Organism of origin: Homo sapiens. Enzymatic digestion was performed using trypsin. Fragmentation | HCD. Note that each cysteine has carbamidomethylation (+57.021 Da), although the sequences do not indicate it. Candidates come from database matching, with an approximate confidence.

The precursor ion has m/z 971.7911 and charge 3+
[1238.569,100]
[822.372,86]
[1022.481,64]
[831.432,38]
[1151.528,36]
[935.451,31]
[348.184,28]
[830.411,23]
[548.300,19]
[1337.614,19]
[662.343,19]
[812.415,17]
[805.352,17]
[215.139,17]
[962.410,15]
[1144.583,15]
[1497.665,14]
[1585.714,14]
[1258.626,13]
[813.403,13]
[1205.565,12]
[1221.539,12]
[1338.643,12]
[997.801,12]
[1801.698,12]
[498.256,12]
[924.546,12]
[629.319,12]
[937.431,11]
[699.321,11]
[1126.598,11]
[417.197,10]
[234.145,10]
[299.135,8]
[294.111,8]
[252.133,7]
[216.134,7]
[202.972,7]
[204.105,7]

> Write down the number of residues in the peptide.
Residues: 27.

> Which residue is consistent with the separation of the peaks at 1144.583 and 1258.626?
The gap comes to 114.043. The residue that fits is asparagine (N), residue mass 114.043.

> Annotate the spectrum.
mz,ion
215.139,b2
216.134,y2-H2O
234.145,y2
348.184,y3
417.197,b4
498.256,b5-H2O
548.300,y5
662.343,y6
699.321,b7-H2O
805.352,y7-NH3
812.415,b8-H2O
813.403,b8-NH3
822.372,y7
830.411,b8
935.451,y8
1022.481,y9
1144.583,b11
1151.528,y10
1221.539,y11-NH3
1238.569,y11
1258.626,b12
1337.614,y12
1497.665,y13

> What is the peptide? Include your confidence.
TLSDVSNISNINASCVSESICNSLNSK (99%)